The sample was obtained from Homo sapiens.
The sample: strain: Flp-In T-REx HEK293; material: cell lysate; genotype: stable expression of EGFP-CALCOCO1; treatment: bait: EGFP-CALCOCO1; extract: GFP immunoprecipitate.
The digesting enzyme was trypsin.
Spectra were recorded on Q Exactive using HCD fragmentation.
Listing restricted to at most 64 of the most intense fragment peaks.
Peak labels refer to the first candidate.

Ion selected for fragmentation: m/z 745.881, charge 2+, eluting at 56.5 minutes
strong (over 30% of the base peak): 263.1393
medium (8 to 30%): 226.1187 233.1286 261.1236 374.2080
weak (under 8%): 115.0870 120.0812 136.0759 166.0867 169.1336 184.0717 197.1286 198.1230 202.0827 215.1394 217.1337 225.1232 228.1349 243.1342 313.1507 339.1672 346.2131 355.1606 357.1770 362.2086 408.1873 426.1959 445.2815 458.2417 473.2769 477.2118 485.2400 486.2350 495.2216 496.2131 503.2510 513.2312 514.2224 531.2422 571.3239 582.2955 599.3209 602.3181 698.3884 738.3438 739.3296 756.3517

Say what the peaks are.
166.09 -> y1 | 263.14 -> y2 | 362.21 -> y3 | 243.13 -> b2 | 357.18 -> b3 | 531.24 -> b5 | 756.35 -> b7 | 225.12 -> b2-H2O | 339.17 -> b3-H2O | 426.20 -> b4-H2O | 513.23 -> b5-H2O | 738.34 -> b7-H2O | 739.33 -> b7-NH3 | 215.14 -> a2 | 169.13 -> int(VP-CO) | 184.07 -> int(NS-H2O) | 197.13 -> int(VP) | 198.12 -> int(PQ-CO) | 202.08 -> int(NS) | 226.12 -> int(PQ) | 228.13 -> int(LN) | 233.13 -> int(PY-CO) | 261.12 -> int(PY) | 313.15 -> int(SPQ) | 374.21 -> int(PYL) | 473.28 -> int(PYLV) | 486.24 -> int(PQPY) | 599.32 -> int(PQPYL) | 698.39 -> int(PQPYLV) | 120.08 -> imm. F | 136.08 -> imm. Y

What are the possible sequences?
{"ELNSSPQPYLVPF": 0.99}

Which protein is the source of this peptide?
Transcription initiation factor TFIID subunit 4 (TAF4, O00268), residues 644 to 656.

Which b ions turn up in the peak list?
b2, b3, b5 and b7.